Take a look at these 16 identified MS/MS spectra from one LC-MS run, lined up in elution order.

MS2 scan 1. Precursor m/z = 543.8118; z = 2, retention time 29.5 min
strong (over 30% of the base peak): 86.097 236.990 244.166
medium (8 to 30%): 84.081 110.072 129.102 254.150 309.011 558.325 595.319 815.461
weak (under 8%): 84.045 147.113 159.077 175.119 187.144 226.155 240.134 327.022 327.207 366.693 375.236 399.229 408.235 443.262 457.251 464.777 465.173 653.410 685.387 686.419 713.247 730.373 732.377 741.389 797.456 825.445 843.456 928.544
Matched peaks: {"y(1) +K": 147.113, "y(2) +P": 244.166, "y(8)": 928.544, "y(8)(2+)": 464.777, "b(2) +GT": 159.077, "b(7)": 730.373, "b(8) +L": 843.456, "y(1)-18": 129.102, "y(2)-18": 226.155, "b(8)-18": 825.445, "a(8)": 815.461, "int. KKEG": 443.262, "imm(E-18)": 84.045, "imm(K-17)": 84.081, "imm(L/I)": 86.097}
Best match: GTEKKEGLPK, very likely

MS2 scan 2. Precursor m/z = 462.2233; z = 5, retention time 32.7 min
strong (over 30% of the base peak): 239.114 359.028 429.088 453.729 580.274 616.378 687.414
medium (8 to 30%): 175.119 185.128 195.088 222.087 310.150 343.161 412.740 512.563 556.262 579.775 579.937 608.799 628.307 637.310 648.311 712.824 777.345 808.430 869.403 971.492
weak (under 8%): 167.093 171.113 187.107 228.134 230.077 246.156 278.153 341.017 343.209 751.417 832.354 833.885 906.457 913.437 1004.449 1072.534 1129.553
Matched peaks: {"y(1) +R": 175.119, "y(7)": 906.457, "y(7)(2+)": 453.729, "y(9)(2+) +HD": 579.775, "y(10)(2+) +H": 648.311, "y(11)(2+) +E": 712.824, "y(12)(2+) +E": 777.345, "y(13)(2+) +L": 833.885, "y(13)(3+)": 556.262, "y(14)(2+) +A": 869.403, "y(14)(3+)": 579.937, "y(8)-17": 1004.449, "int. LND": 343.161, "y(14)(3+) M+1": 580.274}
Best match: GALNDVALEEHHDYPNRSNR, very likely

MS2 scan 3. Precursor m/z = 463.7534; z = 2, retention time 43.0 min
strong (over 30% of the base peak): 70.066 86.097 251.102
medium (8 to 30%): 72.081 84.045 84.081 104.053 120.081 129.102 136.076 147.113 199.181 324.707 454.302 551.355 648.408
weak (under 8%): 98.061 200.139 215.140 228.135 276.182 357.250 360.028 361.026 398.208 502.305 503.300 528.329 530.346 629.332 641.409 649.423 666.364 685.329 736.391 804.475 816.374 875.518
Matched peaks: {"y(1) +K": 147.113, "y(3) +PL": 357.250, "y(4) +P": 454.302, "y(5) +P": 551.355, "y(5)(2+)": 276.182, "y(6) +P": 648.408, "y(6)(2+)": 324.707, "y(1)-18": 129.102, "a(2)": 251.102, "int. PPPPL": 502.305, "imm(P)": 70.066, "imm(K-17)": 84.081, "imm(L/I)": 86.097, "imm(Y)": 136.076}
Best match: DYPPPPLK, near certain

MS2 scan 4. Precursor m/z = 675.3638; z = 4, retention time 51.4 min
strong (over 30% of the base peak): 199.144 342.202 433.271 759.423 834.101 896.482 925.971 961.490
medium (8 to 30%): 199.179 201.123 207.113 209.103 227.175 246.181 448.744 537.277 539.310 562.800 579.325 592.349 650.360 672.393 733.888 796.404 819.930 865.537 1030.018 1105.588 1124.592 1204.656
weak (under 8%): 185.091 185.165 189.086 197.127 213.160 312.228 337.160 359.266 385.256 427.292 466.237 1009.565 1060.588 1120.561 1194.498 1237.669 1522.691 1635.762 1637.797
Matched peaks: {"y(3) +PLR": 385.256, "y(7)": 865.537, "y(7)(2+)": 433.271, "y(9)(2+) +PD": 539.310, "y(13)(2+)": 733.888, "y(15)(2+) +AT": 819.930, "y(17)(2+) +PD": 925.971, "y(18)(2+) +A": 961.490, "y(22)(3+)": 796.404, "y(23)(3+) +L": 834.101, "b(2) +VV": 199.144, "b(3) +L": 312.228, "int. VL-28": 185.165, "int. TS": 189.086, "int. VP": 197.127, "int. LS": 201.123, "int. HA": 209.103, "int. VL": 213.160, "int. QHA": 337.160, "int. SLQH": 466.237}
Best match: VVLSLQHAPDATSNSTPDPQRVPLR, very likely

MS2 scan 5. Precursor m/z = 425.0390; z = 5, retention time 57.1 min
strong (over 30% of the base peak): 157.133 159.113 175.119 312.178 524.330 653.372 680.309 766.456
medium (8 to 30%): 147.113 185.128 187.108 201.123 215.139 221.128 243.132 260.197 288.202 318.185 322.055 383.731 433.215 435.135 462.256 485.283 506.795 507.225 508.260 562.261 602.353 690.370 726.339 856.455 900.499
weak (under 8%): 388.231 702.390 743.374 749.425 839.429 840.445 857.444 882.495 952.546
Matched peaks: {"y(1) +R": 175.119, "y(2) +H": 312.178, "y(4) +VL": 524.330, "y(5) +E": 653.372, "y(6) +L": 766.456, "y(6)(2+)": 383.731, "b(2) +AL": 185.128, "y(6)-17": 749.425, "a(2)": 157.133, "int. SV-28": 159.113, "int. SV": 187.108, "int. LE-28": 215.139, "int. LE": 243.132}
Best match: ALKENKDQLESVLEVLHR, very likely

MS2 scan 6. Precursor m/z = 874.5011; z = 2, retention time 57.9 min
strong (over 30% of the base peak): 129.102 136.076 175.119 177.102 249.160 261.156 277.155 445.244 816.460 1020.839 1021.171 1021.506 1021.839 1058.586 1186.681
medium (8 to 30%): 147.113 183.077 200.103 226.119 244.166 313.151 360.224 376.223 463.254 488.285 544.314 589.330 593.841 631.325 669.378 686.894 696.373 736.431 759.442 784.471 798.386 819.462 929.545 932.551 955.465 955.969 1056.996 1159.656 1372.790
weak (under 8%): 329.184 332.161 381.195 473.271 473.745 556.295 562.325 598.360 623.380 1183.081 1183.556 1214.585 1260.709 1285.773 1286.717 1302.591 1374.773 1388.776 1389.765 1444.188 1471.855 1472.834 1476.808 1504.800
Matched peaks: {"y(1) +K": 147.113, "y(2) +N": 261.156, "y(3) +V": 360.224, "y(4) +Q": 488.285, "y(5) +T": 589.330, "y(7) +GL": 759.442, "y(8) +G": 816.460, "y(9) +I": 929.545, "y(10) +E": 1058.586, "y(11) +K": 1186.681, "y(11)(2+)": 593.841, "y(13) +SV": 1372.790, "y(13)(2+)": 686.894, "y(14) +V": 1471.855, "y(14)(2+)": 736.431, "b(2) +LY": 277.155, "b(3) +V": 376.223, "b(4) +S": 463.254, "b(5) +V": 562.325, "b(7) +KE": 819.462, "b(8) +I": 932.551, "b(12)": 1260.709, "b(13) +Q": 1388.776, "y(1)-18": 129.102, "b(4)-18": 445.244, "b(5)-18": 544.314, "a(2)": 249.160, "int. TQV": 329.184, "imm(Y)": 136.076}
Best match: LYVSVKEIGGLTQVNK, near certain

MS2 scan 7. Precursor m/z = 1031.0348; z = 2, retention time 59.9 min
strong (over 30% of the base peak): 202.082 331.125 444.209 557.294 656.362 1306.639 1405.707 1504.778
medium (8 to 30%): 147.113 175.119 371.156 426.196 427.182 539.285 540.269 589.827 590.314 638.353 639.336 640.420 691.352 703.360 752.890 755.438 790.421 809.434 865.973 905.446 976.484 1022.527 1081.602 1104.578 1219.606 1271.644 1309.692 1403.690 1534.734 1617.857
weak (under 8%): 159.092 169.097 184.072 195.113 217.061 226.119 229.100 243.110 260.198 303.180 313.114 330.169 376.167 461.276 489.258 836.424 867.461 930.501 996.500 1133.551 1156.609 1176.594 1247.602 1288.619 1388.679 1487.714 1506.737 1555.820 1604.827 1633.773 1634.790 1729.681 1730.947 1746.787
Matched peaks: {"y(1) +R": 175.119, "y(2) +Q": 303.180, "y(3) +W": 489.258, "y(5) +TT": 691.352, "y(6) +V": 790.421, "y(7) +D": 905.446, "y(8) +A": 976.484, "y(9) +K": 1104.578, "y(10) +D": 1219.606, "y(11) +S": 1306.639, "y(12) +V": 1405.707, "y(12)(2+)": 703.360, "y(13) +V": 1504.778, "y(13)(2+)": 752.890, "y(14) +L": 1617.857, "y(14)(2+)": 809.434, "y(15) +L": 1730.947, "y(15)(2+)": 865.973, "y(16)(2+) +E": 930.501, "b(2) +NS": 202.082, "b(3) +E": 331.125, "b(4) +L": 444.209, "b(5) +L": 557.294, "b(6) +V": 656.362, "b(7) +V": 755.438, "b(11)": 1156.609, "b(12) +D": 1271.644, "y(11)-18": 1288.619, "y(12)-17": 1388.679, "b(2)-18": 184.072, "b(3)-18": 313.114, "b(4)-18": 426.196, "b(4)-17": 427.182, "b(5)-18": 539.285, "b(5)-17": 540.269, "b(6)-18": 638.353, "b(6)-17": 639.336, "precursor-17(2+)": 1022.527, "int. SEL": 330.169, "imm(W)": 159.092}
Best match: NSELLVVSDKADVTTWQR, near certain
Likely co-fragmented peptide: RVIISAPSADAPMFVMGVNHEKYDNSLK, charge 3, m/z 1030.53; its peaks: y(1) 147.113, y(2) 260.198, y(7) 867.461, y(8) 996.500, b(11) 1081.602, y(10) 1247.602, b(13) 1309.692, y(12) 1403.690, y(13) 1534.734

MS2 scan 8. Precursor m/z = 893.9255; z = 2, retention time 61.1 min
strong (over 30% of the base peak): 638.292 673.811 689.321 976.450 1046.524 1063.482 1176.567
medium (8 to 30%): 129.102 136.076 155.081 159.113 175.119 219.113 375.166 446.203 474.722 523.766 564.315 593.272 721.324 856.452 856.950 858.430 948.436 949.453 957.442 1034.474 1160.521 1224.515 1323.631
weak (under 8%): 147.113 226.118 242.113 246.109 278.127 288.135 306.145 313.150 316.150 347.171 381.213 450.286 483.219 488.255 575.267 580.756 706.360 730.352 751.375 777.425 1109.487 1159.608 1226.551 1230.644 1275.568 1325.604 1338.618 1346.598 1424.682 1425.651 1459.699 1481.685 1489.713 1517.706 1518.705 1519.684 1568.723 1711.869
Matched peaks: {"y(1) +R": 175.119, "y(2) +C": 278.127, "y(6)": 721.324, "y(9) +PSA": 976.450, "y(10) +S": 1063.482, "y(11) +L": 1176.567, "y(12) +F": 1323.631, "y(13) +T": 1424.682, "y(14) +G": 1481.685, "y(15) +S": 1568.723, "b(2) +FA": 219.113, "b(3) +S": 306.145, "b(3)-18": 288.135, "b(5)-18": 446.203, "b(6)-18": 593.272, "b(7)-18": 706.360, "int. SGT": 246.109}
Best match: FASGTFLSPSASVQECR, near certain

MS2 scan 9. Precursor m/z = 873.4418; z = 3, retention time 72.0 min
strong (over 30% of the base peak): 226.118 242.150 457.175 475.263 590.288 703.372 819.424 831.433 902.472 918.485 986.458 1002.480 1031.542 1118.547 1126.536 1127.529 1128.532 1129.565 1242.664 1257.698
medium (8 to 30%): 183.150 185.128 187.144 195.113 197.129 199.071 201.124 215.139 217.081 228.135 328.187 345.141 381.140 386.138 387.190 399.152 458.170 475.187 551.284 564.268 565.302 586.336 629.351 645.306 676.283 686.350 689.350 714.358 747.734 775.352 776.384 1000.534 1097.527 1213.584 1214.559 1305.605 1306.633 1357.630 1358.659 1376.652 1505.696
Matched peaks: {"y(4)": 551.284, "y(5) +Y": 714.358, "y(8) +SAN": 986.458, "y(10) +NL": 1213.584, "y(11) +Y": 1376.652, "b(2) +LA": 185.128, "b(10)": 1000.534, "b(11) +E": 1129.565, "b(11)(2+)": 565.302, "b(12) +I": 1242.664, "b(13)(2+) +Y": 703.372, "y(3)-17": 387.190, "y(11)-18": 1358.659}
Best match: LAVSRTDGTVEIYNLSANYFQEK, very likely
Likely co-fragmented peptide: LEKDVYAVLQLEAEEKEMQQSEAQIDTAQR, charge 4, m/z 873.93; its peaks: y(4) 475.263, y(5) 590.288, b(7) 819.424, y(7) 831.433, y(8) 902.472, y(10) 1118.547, y(13) 1505.696

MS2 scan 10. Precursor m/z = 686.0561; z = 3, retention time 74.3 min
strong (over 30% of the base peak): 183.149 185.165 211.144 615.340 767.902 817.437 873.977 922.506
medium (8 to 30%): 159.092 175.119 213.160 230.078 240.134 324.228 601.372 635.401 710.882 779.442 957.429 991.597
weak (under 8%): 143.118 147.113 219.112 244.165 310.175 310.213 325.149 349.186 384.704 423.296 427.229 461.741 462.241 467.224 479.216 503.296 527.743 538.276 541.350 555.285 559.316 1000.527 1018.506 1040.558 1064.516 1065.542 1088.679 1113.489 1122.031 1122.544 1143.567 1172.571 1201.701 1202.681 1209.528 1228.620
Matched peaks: {"y(1) +R": 175.119, "y(4) +QLS": 503.296, "y(12)(2+)": 710.882, "y(13)(2+) +N": 767.902, "y(14)(2+) +V": 817.437, "y(15)(2+) +L": 873.977, "y(16)(2+) +P": 922.506, "y(16)(3+)": 615.340, "b(2) +LV": 213.160, "b(3) +P": 310.213, "b(4) +L": 423.296, "a(2)": 185.165, "int. PL-28": 183.149, "int. PL": 211.144}
Best match: LVPLVNGVREFSEIQLSR, very likely

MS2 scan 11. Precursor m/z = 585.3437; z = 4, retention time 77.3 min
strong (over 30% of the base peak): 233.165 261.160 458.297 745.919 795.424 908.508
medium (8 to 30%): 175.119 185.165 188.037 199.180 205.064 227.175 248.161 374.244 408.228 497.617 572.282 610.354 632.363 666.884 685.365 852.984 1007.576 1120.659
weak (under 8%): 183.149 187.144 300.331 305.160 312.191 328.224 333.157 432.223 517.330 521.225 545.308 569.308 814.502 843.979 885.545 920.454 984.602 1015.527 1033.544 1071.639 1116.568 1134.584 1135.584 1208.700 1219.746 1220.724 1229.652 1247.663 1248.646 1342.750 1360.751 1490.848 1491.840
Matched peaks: {"y(2) +TK": 248.161, "y(4) +PL": 458.297, "y(7) +DKI": 814.502, "y(8) +A": 885.545, "y(9) +V": 984.602, "y(10) +S": 1071.639, "y(11) +H": 1208.700, "y(14)(2+) +PAN": 745.919, "y(14)(3+)": 497.617, "y(16)(2+) +LT": 852.984, "b(2) +LF": 261.160, "b(3) +F": 408.228, "y(16)-18(2+)": 843.979, "a(2)": 233.165, "int. IL-28": 199.180, "int. IL": 227.175, "int. LTP": 312.191, "int. LLT": 328.224, "int. FIL": 374.244}
Best match: LFFILLTPANHSVADKIPLTK, near certain
Likely co-fragmented peptide: GM[Oxidation]GGAFVLVLYDEIKK, charge 3, m/z 585.98; its peaks: b(2) 205.064, y(5) 632.363, y(6) 795.424, y(7) 908.508, y(8) 1007.576, y(9) 1120.659

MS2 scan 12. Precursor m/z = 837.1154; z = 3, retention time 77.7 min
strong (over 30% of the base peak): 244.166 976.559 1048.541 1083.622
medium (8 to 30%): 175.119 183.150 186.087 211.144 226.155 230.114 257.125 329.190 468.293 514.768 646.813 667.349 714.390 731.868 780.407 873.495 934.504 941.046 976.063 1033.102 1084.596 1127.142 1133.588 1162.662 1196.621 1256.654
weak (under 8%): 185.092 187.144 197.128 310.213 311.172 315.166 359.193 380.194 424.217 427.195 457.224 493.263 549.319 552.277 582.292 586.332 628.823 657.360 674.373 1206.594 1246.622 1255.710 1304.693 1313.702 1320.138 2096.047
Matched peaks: {"y(2) +PK": 244.166, "y(3) +D": 359.193, "y(6) +TTL": 674.373, "y(11)": 1313.702, "y(11)(2+)": 657.360, "b(11)": 1196.621, "b(12)(2+) +H": 667.349, "b(13)(2+) +E": 731.868, "b(20)(2+)": 1133.588, "y(2)-18": 226.155, "b(5)-18": 424.217, "int. IHE": 380.194}
Best match: VAPSSEERNIIHELFLTTLDPK, very likely

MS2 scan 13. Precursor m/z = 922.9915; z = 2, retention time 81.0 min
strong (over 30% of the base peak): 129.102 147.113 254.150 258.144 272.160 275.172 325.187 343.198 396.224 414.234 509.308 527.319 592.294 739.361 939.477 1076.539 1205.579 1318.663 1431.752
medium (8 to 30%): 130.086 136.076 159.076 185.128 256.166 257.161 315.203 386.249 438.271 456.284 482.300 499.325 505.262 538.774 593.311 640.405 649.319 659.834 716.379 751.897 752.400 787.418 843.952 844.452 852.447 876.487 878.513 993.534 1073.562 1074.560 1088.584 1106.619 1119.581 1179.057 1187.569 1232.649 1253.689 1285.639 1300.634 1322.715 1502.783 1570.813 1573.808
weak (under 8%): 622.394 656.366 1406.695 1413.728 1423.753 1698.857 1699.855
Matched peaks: {"y(1) +K": 147.113, "y(2) +Q": 275.172, "y(4) +TE": 505.262, "y(5) +S": 592.294, "y(6) +F": 739.361, "y(7) +L": 852.447, "y(8) +S": 939.477, "y(9) +H": 1076.539, "y(9)(2+)": 538.774, "y(10) +E": 1205.579, "y(11) +L": 1318.663, "y(11)(2+)": 659.834, "y(12) +I": 1431.752, "y(12)(2+)": 716.379, "y(13) +A": 1502.783, "y(13)(2+)": 751.897, "y(14) +A": 1573.808, "y(14)(2+)": 787.418, "y(15)(2+) +L": 843.952, "b(2) +AS": 159.076, "b(3) +L": 272.160, "b(4) +A": 343.198, "b(5) +A": 414.234, "b(6) +I": 527.319, "b(7) +L": 640.405, "b(10) +EHS": 993.534, "b(11) +L": 1106.619, "b(12) +F": 1253.689, "b(15) +STE": 1570.813, "b(16) +Q": 1698.857, "y(1)-18": 129.102, "y(1)-17": 130.086, "y(2)-18": 257.161, "y(2)-17": 258.144, "y(10)-18": 1187.569, "y(12)-18": 1413.728, "b(3)-18": 254.150, "b(4)-18": 325.187, "b(5)-18": 396.224, "b(6)-18": 509.308, "b(7)-18": 622.394, "b(13)-18": 1322.715, "b(14)-18": 1423.753, "a(4)": 315.203, "a(6)": 499.325, "int. LA": 185.128, "int. LAA": 256.166, "y(13)(2+) M+1": 752.400, "y(15)(2+) M+1": 844.452, "b(16) M+1": 1699.855}
Best match: ASLAAILEHSLFSTEQK, near certain

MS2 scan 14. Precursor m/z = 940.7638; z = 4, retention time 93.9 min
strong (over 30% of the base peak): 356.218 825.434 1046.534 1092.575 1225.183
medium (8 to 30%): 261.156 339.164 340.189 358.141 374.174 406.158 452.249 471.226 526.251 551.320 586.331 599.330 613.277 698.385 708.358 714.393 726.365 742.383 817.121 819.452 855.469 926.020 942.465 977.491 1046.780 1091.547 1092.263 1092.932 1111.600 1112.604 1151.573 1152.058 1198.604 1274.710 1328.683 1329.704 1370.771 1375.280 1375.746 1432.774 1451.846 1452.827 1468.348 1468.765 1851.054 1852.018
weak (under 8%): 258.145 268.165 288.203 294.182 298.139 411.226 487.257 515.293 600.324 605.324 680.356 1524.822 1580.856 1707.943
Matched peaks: {"y(2) +NK": 261.156, "y(5) +TKD": 605.324, "y(6) +H": 742.383, "y(7) +L": 855.469, "y(10) +SAV": 1112.604, "y(18)(2+)": 926.020, "y(23)(2+)": 1225.183, "y(23)(3+)": 817.121, "y(24)(2+) +V": 1274.710, "b(3) +IEI": 356.218, "b(4) +M": 487.257, "int. GIS": 258.145, "int. PGI": 268.165, "int. PEL": 340.189, "int. MPE": 358.141, "int. EIM": 374.174, "int. PELA": 411.226, "int. EIMP": 471.226, "int. PELAD": 526.251}
Best match: IEIMPELADSLVPMEIKPGISLATVSAVLHTKDNK, very likely

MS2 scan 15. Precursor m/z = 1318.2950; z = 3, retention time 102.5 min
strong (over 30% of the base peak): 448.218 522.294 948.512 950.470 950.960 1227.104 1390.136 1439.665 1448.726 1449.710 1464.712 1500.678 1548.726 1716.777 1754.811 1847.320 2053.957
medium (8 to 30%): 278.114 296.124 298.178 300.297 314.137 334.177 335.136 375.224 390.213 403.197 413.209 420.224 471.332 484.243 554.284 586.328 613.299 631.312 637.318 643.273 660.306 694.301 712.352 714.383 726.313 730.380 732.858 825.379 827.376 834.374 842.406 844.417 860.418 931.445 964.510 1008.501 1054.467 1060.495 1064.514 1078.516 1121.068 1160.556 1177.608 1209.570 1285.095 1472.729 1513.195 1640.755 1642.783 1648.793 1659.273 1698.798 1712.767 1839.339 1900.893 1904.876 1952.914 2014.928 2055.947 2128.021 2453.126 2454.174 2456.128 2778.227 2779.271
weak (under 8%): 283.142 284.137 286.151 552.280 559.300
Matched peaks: {"y(3) +DLK": 375.224, "y(4) +F": 522.294, "y(5) +D": 637.318, "y(15)(2+)": 950.470, "y(16) +D": 2014.928, "y(17) +L": 2128.021, "y(17)(2+)": 1064.514, "y(18)(2+) +I": 1121.068, "y(20)(2+) +PD": 1227.104, "b(2) +ER": 286.151, "b(6)": 834.374, "b(8) +GY": 1054.467, "b(11)(2+) +GFE": 694.301, "b(12) +I": 1500.678, "b(14) +PD": 1712.767, "b(17) +ILD": 2053.957, "b(30)(2+)": 1847.320, "y(6)-18(2+)": 403.197, "int. GYG": 278.114, "int. PDILD": 554.284}
Best match: ERQQYEGYGFEIPDILDSNTLQTFREWDFDLK, very likely

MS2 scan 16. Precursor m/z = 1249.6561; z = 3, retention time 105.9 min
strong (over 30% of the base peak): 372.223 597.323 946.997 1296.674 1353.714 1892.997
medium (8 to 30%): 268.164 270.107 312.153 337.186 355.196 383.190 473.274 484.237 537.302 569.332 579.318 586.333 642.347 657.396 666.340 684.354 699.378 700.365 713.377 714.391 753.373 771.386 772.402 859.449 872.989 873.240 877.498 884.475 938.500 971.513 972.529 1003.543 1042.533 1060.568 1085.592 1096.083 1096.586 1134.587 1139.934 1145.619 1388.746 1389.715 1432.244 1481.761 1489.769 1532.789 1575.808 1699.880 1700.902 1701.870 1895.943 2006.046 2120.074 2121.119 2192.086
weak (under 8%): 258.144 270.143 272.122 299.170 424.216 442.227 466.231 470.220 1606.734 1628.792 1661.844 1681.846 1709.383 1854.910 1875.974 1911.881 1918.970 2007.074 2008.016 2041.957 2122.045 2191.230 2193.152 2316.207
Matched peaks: {"y(3) +PQK": 372.223, "y(4) +T": 473.274, "y(6) +AL": 657.396, "y(8) +SD": 859.449, "y(9) +L": 972.529, "y(12) +HML": 1353.714, "y(13) +Q": 1481.761, "y(17)": 1892.997, "y(17)(2+)": 946.997, "y(18) +L": 2006.046, "y(18)(2+)": 1003.543, "y(19)(2+) +N": 1060.568, "y(20)(2+) +A": 1096.083, "y(21)(2+) +V": 1145.619, "y(24)(2+) +SSQ": 1296.674, "y(26)(2+) +AL": 1388.746, "y(27)(2+) +S": 1432.244, "y(30)(2+) +SSL": 1575.808, "y(33)(2+) +PGL": 1709.383, "y(33)(3+)": 1139.934, "b(5)": 484.237, "b(6) +L": 597.323, "b(7) +S": 684.354, "b(8) +S": 771.386, "b(9) +L": 884.475, "b(10) +S": 971.513, "b(11) +A": 1042.533, "y(2)-17": 258.144, "y(3)-17": 355.196, "y(5)-17": 569.332, "y(17)-17": 1875.974, "y(17)-17(2+)": 938.500, "y(33)-17(2+)": 1700.902, "b(3)-18": 312.153, "b(5)-18": 466.231, "b(6)-18": 579.318, "b(7)-18": 666.340, "b(8)-18": 753.373, "int. PGL": 268.164, "int. DPG": 270.107, "int. QVA": 299.170, "int. DPGL": 383.190, "int. PGLSS": 442.227, "y(20)(2+) M+1": 1096.586}
Best match: LTDPGLSSLSALSSQVANLPNTVQHMLLSDALTPQK, near certain

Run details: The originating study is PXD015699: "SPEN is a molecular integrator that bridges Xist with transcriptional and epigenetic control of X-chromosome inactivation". Organism: Mus musculus. Sample conditions: material: nuclear extract; extract: GFP-trap immunoprecipitate. Proteins were digested with trypsin. Instrument used: Q Exactive HF-X. Fragmentation used: HCD.